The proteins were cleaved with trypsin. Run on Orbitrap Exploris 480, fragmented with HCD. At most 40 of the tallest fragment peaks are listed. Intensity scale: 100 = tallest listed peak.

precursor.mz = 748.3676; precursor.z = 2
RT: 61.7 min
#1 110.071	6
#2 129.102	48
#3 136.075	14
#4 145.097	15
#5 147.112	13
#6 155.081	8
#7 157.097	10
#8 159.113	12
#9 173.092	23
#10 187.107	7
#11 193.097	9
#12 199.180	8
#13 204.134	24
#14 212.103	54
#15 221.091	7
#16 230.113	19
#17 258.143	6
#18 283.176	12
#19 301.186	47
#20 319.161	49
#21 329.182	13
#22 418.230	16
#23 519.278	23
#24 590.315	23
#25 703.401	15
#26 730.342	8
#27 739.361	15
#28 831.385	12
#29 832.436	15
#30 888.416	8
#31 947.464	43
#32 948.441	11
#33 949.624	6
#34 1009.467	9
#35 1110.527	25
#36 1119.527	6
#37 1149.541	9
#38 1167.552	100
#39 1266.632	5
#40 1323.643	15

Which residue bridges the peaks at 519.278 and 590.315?
gap=71.037; residue=alanine (A); residue mass=71.037

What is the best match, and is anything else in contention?
ATGVGYDELATVDGK
Confidence: firm, 99%
Runners-up: n/a

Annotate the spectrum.
mz,ion
147.112,y1
204.134,y2
319.161,y3
418.230,y4
519.278,y5
590.315,y6
703.401,y7
832.436,y8
947.464,y9
1110.527,y10
1167.552,y11
1266.632,y12
1323.643,y13
173.092,b2
230.113,b3
329.182,b4
129.102,y1-H2O
187.107,y2-NH3
1149.541,y11-H2O
155.081,b2-H2O
212.103,b3-H2O
888.416,b9-H2O
145.097,a2
301.186,a4
739.361,precursor-H2O++
157.097,internal GV
193.097,internal GY-CO
221.091,internal GY
258.143,internal TGV
136.075,immonium Y

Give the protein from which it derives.
V-type ATP synthase subunit B (B5E52_18745, A0A174KU92, Bacteroides xylanisolvens), residues 25 to 39; number of other genes with the same peptide: 4.

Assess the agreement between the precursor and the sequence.
We calculate m/z 748.3674, so the error is +0.3 ppm.